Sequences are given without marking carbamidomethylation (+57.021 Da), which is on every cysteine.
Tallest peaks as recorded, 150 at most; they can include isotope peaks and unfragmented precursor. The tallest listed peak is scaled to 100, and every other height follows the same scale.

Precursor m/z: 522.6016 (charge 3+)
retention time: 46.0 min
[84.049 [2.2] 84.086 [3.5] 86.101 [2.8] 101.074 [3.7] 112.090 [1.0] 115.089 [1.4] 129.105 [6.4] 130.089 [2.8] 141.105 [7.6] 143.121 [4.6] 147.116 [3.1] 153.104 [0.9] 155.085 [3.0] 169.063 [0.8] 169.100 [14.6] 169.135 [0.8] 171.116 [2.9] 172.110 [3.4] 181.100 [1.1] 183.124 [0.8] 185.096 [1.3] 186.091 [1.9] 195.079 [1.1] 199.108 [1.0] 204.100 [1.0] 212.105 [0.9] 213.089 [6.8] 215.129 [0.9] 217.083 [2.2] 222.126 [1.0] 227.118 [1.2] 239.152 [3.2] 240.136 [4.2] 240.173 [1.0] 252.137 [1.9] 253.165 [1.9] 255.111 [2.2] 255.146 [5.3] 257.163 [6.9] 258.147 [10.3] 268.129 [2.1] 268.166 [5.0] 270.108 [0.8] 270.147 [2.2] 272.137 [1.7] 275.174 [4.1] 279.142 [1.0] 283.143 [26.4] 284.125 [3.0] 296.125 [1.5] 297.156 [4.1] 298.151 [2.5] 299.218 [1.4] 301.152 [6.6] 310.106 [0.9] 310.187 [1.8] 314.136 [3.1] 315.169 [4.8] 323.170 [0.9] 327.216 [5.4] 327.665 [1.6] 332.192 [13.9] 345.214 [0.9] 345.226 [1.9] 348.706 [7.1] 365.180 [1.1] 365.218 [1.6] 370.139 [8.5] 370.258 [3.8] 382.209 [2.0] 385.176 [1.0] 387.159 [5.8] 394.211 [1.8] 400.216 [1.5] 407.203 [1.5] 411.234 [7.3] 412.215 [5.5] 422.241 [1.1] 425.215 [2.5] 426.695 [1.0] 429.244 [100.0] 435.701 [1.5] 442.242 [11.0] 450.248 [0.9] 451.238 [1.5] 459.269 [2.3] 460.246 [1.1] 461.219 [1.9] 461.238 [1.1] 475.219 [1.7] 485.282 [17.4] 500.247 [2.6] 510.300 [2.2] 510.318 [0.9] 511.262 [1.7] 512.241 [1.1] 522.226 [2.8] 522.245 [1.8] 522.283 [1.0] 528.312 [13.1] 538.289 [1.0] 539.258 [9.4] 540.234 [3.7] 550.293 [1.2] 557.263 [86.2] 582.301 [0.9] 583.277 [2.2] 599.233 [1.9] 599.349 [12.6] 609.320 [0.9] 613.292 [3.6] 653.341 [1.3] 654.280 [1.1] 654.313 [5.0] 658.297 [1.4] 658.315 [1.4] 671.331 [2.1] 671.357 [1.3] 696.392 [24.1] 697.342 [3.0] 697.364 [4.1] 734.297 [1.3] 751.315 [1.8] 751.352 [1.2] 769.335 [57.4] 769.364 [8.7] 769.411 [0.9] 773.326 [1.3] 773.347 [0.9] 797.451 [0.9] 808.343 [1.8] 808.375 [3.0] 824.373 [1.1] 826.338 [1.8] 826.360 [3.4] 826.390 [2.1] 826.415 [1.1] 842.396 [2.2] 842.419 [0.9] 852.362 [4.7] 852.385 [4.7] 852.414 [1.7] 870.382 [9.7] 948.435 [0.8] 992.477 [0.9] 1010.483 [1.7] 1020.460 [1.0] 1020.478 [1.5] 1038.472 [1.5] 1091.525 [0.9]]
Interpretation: GLRDDPDTPAVPGQK
Confidence: 0.99
PTMs: none | Elemental formula: C66H108N20O24 | Explained intensity: 62% | Bonds covered: 12 of 14 | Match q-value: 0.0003 | Residues whose order the peaks leave open: G1-L2, Q14-K15
Interpreted peaks: 275.174 is y2+ | 332.192 is y3+ | 429.244 is y4+ | 215.129 is y4++ | 528.312 is y5+ | 599.349 is y6+ | 696.392 is y7+ | 348.706 is y7++ | 797.451 is y8+ | 171.116 is b2+ | 327.216 is b3+ | 442.242 is b4+ | 557.263 is b5+ | 279.142 is b5++ | 654.313 is b6+ | 327.665 is b6++ | 769.335 is b7+ | 385.176 is b7++ | 870.382 is b8+ | 435.701 is b8++ | 1038.472 is b10+ | 258.147 is y2-NH3+ | 315.169 is y3-NH3+ | 411.234 is y4-H2O+ | 412.215 is y4-NH3+ | 153.104 is b2-H2O+ | 310.187 is b3-NH3+ | 425.215 is b4-NH3+ | 539.258 is b5-H2O+ | 540.234 is b5-NH3+ | 852.385 is b8-H2O+ | 426.695 is b8-H2O++ | 475.219 is b9-H2O++ | 1020.478 is b10-H2O+ | 299.218 is a3+ | 842.396 is a8+ | 1010.483 is a10+ | 199.108 is internal TP | 217.083 is internal DT | 268.166 is internal PAV | 272.137 is internal RD | 296.125 is internal PDT-H2O | 314.136 is internal PDT | 365.218 is internal PAVP | 382.209 is internal VPGQ | 387.159 is internal RDD | 422.241 is internal PAVPG | 500.247 is internal LRDD | 550.293 is internal PAVPGQ

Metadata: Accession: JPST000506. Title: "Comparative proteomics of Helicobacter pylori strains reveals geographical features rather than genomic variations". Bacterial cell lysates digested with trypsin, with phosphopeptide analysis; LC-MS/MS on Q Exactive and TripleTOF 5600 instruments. Conditions of this sample: organism: Helicobacter pylori. Proteolysis: trypsin.